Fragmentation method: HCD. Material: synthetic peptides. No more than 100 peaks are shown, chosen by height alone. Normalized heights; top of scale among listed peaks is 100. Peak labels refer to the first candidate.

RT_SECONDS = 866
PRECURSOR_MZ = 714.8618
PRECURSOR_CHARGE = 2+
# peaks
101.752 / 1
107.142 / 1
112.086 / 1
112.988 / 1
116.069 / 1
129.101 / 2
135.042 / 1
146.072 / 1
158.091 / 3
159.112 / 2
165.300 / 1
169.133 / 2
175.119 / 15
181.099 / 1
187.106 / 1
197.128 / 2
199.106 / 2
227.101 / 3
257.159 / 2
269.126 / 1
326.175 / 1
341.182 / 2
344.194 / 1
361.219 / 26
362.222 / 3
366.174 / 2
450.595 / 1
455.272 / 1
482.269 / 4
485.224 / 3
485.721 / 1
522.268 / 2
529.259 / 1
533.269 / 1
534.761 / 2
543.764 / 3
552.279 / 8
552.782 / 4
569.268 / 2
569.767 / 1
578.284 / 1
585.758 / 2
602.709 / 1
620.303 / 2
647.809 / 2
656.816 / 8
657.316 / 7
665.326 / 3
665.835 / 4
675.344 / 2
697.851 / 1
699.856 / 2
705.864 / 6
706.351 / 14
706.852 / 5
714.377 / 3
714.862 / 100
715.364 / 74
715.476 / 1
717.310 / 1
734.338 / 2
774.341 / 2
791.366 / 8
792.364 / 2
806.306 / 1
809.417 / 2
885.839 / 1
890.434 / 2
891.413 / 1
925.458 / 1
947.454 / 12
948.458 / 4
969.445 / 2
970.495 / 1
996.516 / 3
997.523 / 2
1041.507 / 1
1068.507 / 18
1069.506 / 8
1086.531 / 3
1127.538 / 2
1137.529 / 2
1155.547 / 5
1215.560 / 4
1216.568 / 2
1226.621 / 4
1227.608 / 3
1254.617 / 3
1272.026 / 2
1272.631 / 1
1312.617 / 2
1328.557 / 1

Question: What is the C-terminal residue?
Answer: Residue: arginine (R).

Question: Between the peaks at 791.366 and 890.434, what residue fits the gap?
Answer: Measured gap 99.068 versus residue mass 99.068: a match to valine (V).

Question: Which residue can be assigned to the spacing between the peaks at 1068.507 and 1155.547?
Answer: Taking the difference yields 87.040, in agreement with serine (S), residue mass 87.032.

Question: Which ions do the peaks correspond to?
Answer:
175.12 → y(1) +R
361.22 → y(3) +SV
533.27 → y(5) +GD
620.30 → y(6) +S
734.34 → y(7) +N
791.37 → y(8) +G
890.43 → y(9) +V
947.45 → y(10) +G
552.28 → y(11)²⁺ +R
665.33 → y(13)²⁺ +PE
197.13 → b(2) +VP
326.18 → b(3) +E
482.27 → b(4) +R
809.42 → b(8)
1068.51 → b(11) +SGD
534.76 → b(11)²⁺
1155.55 → b(12) +S
578.28 → b(12)²⁺
1254.62 → b(13) +V
158.09 → y(1)-NH3
257.16 → y(2)-NH3
344.19 → y(3)-NH3
717.31 → y(7)-NH3
774.34 → y(8)-NH3
1086.53 → y(11)-NH3
543.76 → y(11)-NH3²⁺
1215.56 → y(12)-NH3
1312.62 → y(13)-NH3
656.82 → y(13)-NH3²⁺
522.27 → b(5)-NH3
1137.53 → b(12)-H2O
569.27 → b(12)-H2O²⁺
169.13 → a(2)
1127.54 → a(12)
1226.62 → a(13)
705.86 → p-H2O²⁺
706.35 → p-NH3²⁺
714.86 → p²⁺
159.11 → internal SV-CO
187.11 → internal SV
199.11 → internal PE-CO
227.10 → internal PE
112.09 → imm. R-NH3
362.22 → y(3) isotope
552.78 → y(11)²⁺ isotope
569.77 → b(12)-H2O²⁺ isotope
657.32 → y(13)-NH3²⁺ isotope
706.85 → p-NH3²⁺ isotope
715.36 → p²⁺ isotope
792.36 → y(8) isotope
948.46 → y(10) isotope
1069.51 → b(11) isotope
1216.57 → y(12)-NH3 isotope

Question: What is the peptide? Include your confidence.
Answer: {"VPERGVGNSGDSVR": "99%"}

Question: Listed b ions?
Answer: b2, b3, b4, b8, b11, b12 and b13.

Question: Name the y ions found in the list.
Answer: y1, y3, y5, y6, y7, y8, y9, y10, y11 and y13.

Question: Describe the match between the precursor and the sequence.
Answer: Calculated m/z: 714.8631; error: -1.9 ppm.